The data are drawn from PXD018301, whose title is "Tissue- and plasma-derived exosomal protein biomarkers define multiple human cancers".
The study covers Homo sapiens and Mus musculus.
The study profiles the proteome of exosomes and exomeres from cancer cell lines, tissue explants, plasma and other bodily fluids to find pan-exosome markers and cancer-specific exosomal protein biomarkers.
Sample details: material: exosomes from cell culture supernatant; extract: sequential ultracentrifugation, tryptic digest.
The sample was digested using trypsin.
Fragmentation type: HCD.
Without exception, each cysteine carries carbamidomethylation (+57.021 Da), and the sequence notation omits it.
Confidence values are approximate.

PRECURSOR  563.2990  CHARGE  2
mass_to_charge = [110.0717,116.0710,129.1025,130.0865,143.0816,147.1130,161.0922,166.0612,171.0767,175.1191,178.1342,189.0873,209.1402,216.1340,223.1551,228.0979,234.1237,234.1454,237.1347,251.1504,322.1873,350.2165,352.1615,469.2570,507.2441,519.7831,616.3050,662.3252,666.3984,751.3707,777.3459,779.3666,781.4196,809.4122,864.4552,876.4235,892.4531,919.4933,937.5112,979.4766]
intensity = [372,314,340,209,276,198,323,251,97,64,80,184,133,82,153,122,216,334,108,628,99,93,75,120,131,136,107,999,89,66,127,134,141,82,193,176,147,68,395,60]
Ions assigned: 147.1130 is y1 +K; 234.1454 is y2 +S; 666.3984 is y5 +RYI; 781.4196 is y6 +D; 937.5112 is y8 +GV; 469.2570 is y8++; 519.7831 is y9++ +T; 189.0873 is b2 +ST; 616.3050 is b6; 779.3666 is b7 +Y; 892.4531 is b8 +I; 979.4766 is b9 +S; 129.1025 is y1-H2O; 130.0865 is y1-NH3; 216.1340 is y2-H2O; 919.4933 is y8-H2O; 171.0767 is b2-H2O; 228.0979 is b3-H2O; 161.0922 is a2; 751.3707 is a7; 864.4552 is a8
Best match: STGVDRYISK
Posterior probability: 0.99
Share of listed intensity explained: 45%
Measured neutral mass: 1124.583 Da
Termini: one end was not made by the enzyme
Stretches of unproven order: G3-V4